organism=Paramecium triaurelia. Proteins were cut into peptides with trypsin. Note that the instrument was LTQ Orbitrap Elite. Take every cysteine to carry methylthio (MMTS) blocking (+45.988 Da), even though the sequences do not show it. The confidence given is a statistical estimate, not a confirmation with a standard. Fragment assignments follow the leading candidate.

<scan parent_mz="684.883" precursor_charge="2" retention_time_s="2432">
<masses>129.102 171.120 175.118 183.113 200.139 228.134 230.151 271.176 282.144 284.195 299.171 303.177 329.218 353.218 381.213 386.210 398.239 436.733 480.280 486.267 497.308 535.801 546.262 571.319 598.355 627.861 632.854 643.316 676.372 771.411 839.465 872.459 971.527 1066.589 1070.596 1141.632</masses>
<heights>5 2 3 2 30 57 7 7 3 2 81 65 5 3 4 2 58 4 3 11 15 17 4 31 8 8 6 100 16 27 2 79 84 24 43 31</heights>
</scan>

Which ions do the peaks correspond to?
| m/z | ion |
|---|---|
| 175.118 | y1 +R |
| 303.177 | y2 +Q |
| 546.262 | y5 +GAD |
| 643.316 | y6 +P |
| 771.411 | y7 +K |
| 386.210 | y7++ |
| 872.459 | y8 +T |
| 436.733 | y8++ |
| 971.527 | y9 +V |
| 486.267 | y9++ |
| 1070.596 | y10 +V |
| 535.801 | y10++ |
| 1141.632 | y11 +A |
| 571.319 | y11++ |
| 627.861 | y12++ +L |
| 228.134 | b2 +NL |
| 299.171 | b3 +A |
| 398.239 | b4 +V |
| 497.308 | b5 +V |
| 598.355 | b6 +T |
| 1066.589 | b11 |
| 282.144 | b3-NH3 |
| 381.213 | b4-NH3 |
| 480.280 | b5-NH3 |
| 200.139 | a2 |
| 271.176 | a3 |
| 676.372 | p-NH3++ |
| 230.151 | int. TK |
| 284.195 | int. LAV |
| 329.218 | int. VTK |

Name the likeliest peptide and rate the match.
NLAVVTKPGADQR (99%)